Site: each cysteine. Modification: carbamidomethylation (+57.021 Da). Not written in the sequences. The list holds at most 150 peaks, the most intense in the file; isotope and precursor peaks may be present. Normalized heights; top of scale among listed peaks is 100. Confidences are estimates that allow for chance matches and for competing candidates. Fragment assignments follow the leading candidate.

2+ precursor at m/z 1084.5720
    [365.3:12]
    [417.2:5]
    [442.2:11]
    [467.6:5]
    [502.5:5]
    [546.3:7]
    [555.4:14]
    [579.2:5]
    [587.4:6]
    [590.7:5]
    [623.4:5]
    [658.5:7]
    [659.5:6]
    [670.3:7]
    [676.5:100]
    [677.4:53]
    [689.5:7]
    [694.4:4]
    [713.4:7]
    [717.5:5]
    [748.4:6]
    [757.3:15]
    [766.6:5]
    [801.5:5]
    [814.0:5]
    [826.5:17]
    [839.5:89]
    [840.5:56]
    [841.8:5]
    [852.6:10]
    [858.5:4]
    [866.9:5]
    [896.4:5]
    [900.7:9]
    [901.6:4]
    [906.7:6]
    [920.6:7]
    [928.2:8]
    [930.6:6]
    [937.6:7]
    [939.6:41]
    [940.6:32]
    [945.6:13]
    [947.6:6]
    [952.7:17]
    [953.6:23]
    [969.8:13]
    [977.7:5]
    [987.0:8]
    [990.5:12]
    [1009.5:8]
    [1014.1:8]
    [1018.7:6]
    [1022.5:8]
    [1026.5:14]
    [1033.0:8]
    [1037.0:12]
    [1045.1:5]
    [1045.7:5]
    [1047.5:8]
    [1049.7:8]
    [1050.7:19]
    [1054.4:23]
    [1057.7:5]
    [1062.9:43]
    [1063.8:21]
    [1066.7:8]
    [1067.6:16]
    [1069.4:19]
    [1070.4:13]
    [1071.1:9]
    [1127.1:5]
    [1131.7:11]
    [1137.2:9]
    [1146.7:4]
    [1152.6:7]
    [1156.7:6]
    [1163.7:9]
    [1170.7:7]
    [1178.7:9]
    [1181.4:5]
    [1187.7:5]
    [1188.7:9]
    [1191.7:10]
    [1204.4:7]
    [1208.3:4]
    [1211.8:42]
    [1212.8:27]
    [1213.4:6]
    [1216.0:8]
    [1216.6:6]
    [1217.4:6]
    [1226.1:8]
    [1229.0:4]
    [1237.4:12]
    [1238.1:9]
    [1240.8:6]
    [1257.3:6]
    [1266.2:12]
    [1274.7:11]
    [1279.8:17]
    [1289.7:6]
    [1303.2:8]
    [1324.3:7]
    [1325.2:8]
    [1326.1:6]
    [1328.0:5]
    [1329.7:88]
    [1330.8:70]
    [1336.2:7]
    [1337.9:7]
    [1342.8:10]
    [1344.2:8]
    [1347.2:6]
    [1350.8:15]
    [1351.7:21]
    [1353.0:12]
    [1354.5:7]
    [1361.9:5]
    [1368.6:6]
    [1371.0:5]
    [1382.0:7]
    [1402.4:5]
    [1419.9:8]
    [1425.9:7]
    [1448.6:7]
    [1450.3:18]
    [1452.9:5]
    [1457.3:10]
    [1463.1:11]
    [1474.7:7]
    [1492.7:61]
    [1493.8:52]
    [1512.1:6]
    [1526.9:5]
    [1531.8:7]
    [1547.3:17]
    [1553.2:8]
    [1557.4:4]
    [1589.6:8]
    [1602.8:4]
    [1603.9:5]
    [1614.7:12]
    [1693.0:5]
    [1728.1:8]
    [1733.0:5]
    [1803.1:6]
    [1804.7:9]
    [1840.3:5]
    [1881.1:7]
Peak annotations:
365.3,y3
442.2,b4
555.4,b5
658.5,y6-H2O
670.3,b6
676.5,y6
677.4,y6 M+1
757.3,b7
826.5,b8-H2O
839.5,y7
840.5,y7 M+1
939.6,b9-H2O
952.7,y8
1211.8,y10
1212.8,y10 M+1
1216.6,b11
1329.7,b12
1330.8,b12 M+1
1474.7,b13-H2O
1492.7,b13
1493.8,b13 M+1
Interpretation: (+43.01)-VGELIDSSIMQLYPLTFAK, 90%
PTMs: carbamylation on the N-terminus
Calculated mass: 2167.1235 Da
Explained intensity: 42%
Cleavages seen: 9 of 18
Species: Bacillus subtilis
Measured neutral mass: 2167.129 Da
Residues whose order the peaks leave open: V1-L4, S8-I9, M10-Q11, P14-T16, F17-K19

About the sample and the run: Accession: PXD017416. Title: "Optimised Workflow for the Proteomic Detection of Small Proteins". Material from Bacillus subtilis subsp. subtilis str. 168 was analysed. The digestion used trypsin. Fragmentation was done with CID. Expect fragment mass errors of up to 0.5 m/z.